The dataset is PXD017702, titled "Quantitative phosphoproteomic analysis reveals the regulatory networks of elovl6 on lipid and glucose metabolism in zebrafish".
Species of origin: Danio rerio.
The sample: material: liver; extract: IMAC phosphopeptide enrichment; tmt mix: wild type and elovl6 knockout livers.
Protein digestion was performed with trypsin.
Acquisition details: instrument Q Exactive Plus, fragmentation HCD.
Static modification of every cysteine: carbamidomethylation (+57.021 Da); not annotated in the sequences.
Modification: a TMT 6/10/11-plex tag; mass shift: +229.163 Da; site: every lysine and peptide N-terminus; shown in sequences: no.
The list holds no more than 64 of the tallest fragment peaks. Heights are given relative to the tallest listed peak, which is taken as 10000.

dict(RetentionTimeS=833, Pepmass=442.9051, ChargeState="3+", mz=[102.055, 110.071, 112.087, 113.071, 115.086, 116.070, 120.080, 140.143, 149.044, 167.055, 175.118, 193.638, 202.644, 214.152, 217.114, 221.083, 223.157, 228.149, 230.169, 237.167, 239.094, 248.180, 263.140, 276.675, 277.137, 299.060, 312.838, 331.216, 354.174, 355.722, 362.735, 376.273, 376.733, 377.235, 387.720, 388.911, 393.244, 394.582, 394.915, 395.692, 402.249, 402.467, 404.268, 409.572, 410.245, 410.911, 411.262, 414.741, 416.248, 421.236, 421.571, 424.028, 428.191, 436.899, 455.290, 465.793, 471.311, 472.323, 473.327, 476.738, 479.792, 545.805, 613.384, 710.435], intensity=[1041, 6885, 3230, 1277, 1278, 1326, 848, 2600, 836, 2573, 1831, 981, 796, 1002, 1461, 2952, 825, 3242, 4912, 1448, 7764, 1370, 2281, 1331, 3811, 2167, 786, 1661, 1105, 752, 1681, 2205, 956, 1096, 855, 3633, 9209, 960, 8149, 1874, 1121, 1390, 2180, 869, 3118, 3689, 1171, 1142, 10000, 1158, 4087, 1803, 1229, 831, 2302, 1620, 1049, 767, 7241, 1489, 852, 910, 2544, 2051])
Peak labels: 376.273: y1 | 473.327: y2 | 237.167: y2 2+ | 387.720: y5 2+ | 193.638: b1 2+ | 277.137: b2 2+ | 354.174: b4 2+ | 613.384: y4-CH4SO | 710.435: y5-CH4SO | 355.722: y5-CH4SO 2+ | 455.290: b2-H3PO4 | 228.149: b2-H3PO4 2+ | 276.675: b3-H3PO4 2+ | 410.245: parent-H3PO4 3+ | 421.571: parent-CH4SO 3+ | 436.899: parent-H2O 3+ | 112.087: imm R-NH3 | 230.169: intact tag
Peptide matches: {"RS[Phospho]PGM[Oxidation]PK": "99%"}
Chemical formula: C48[13C]8H98N13[15N]2O17PS
Theoretical neutral mass: 1325.6933 Da
Cleavages seen: 5 of 6
Source protein: Transcription initiation factor TFIID subunit 3 (taf3, Q5RH27)
Protein positions: 299-305
Species: Danio rerio
Observed mass: 1325.693 Da